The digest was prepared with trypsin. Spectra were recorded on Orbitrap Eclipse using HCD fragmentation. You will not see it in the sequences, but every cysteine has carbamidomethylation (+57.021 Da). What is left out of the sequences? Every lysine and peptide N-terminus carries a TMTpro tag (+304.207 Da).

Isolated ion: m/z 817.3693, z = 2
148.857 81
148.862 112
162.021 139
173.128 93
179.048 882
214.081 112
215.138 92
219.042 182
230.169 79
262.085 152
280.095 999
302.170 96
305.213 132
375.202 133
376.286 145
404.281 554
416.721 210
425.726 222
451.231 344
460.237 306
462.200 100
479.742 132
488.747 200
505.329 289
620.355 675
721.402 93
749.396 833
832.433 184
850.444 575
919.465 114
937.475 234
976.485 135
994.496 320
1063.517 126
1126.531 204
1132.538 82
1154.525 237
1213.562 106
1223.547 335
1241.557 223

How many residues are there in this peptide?
12 residues in total.

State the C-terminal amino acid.
C = cysteine.

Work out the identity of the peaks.
179.048: y1+, 280.095: y2+, 404.281: b1+, 505.329: b2+, 620.355: b3+, 749.396: b4+, 850.444: b5+, 937.475: b6+, 994.496: b7+, 1154.525: b8+, 1241.557: b9+, 262.085: y2-H2O+, 462.200: y4-H2O+, 832.433: b5-H2O+, 919.465: b6-H2O+, 976.485: b7-H2O+, 1223.547: b9-H2O+, 376.286: a1+, 721.402: a4+, 1126.531: a8+, 1213.562: a9+, 215.138: internal-LT, 302.170: internal-SLT, 305.213: cleaved tag

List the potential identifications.
VTDETSGCSLTC
Assignment confidence: 0.99

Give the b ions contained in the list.
b1, b2, b3, b4, b5, b6, b7, b8 and b9.

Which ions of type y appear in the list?
y1 and y2.